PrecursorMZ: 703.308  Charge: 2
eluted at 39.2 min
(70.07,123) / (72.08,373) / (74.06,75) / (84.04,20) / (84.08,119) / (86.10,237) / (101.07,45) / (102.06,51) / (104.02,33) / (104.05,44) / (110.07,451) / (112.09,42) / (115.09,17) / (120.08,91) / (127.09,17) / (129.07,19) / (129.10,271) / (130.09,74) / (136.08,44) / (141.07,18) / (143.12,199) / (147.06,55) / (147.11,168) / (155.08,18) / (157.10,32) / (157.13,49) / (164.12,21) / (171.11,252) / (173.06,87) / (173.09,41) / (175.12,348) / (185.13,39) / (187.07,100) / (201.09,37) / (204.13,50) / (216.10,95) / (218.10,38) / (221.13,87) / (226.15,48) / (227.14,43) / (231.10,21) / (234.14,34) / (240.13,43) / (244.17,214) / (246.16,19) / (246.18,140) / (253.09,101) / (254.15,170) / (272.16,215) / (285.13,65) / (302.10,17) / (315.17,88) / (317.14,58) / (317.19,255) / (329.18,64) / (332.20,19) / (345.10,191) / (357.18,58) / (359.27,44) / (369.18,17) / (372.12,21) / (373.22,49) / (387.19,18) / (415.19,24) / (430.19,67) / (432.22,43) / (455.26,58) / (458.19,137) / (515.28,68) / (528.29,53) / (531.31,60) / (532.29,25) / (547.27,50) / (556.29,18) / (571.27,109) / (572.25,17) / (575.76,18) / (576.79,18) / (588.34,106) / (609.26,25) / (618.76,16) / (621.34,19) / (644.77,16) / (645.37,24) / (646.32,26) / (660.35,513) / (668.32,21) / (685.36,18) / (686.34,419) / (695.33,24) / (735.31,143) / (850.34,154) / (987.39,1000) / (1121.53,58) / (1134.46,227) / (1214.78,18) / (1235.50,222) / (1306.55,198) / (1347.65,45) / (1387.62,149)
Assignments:
mz,ion
175.12,y1
246.16,y2
317.19,y3
432.22,y4
735.31,y6
850.34,y7
987.39,y8
1134.46,y9
1235.50,y10
1306.55,y11
171.11,b2
272.16,b3
556.29,b5
415.19,y4-NH3
609.26,y10-H2O++
644.77,y11-H2O++
254.15,b3-H2O
143.12,a2
244.17,a3
528.29,a5
155.08,int. AT-H2O
173.09,int. AT
187.07,int. DA
253.09,int. HD
285.13,int. FH
72.08,Imm-V
74.06,Imm-T
84.04,Imm-E-H2O
102.06,Imm-E
110.07,Imm-H
112.09,Imm-R-NH3
120.08,Imm-F
Call: VATFHDC[Propionamide]EDAAR
Certainty: firm
Chemical formula: C58H88N18O21S | Matched intensity: 52% | Protein match: Dolichol-phosphate mannosyltransferase subunit 3 (DPM3, Q9P2X0) | Position in protein: 61-72 | Taxon: Homo sapiens

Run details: Derived from Homo sapiens. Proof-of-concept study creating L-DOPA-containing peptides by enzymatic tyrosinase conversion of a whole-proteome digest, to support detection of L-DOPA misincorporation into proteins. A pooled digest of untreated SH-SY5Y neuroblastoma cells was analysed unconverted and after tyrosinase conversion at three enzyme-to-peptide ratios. Sample conditions: strain: SH-SY5Y; material: cell lysate tryptic digest (pooled, untreated cells); treatment: none (unconverted control digest); dose: none. The digesting enzyme was trypsin. The spectra were recorded on Q Exactive.